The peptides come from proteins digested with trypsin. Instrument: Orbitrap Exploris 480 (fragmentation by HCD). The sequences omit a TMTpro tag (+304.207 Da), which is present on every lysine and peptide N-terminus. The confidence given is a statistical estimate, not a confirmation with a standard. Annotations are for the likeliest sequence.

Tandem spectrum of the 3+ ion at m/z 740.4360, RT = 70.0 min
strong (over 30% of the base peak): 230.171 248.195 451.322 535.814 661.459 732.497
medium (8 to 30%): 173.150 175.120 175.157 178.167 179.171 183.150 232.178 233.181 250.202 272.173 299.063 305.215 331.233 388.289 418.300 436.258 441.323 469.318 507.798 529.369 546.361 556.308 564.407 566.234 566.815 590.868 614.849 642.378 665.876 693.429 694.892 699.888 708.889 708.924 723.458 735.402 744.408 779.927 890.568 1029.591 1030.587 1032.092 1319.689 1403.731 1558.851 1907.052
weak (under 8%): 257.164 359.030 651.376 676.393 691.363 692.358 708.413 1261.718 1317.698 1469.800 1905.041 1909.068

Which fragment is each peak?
[(451.322, "y1"), (564.407, "y2"), (661.459, "y3"), (331.233, "y3(2+)"), (732.497, "y4"), (890.568, "y6"), (436.258, "b1"), (535.814, "b4(2+)"), (614.849, "b6(2+)"), (708.889, "b8(2+)"), (744.408, "b9(2+)"), (1558.851, "b10"), (779.927, "b10(2+)"), (699.888, "b8-H2O(2+)"), (1469.800, "b9-H2O"), (735.402, "b9-H2O(2+)"), (305.215, "tag ion")]

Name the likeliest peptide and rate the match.
MKSDASTSAAPLK - very strong, 99%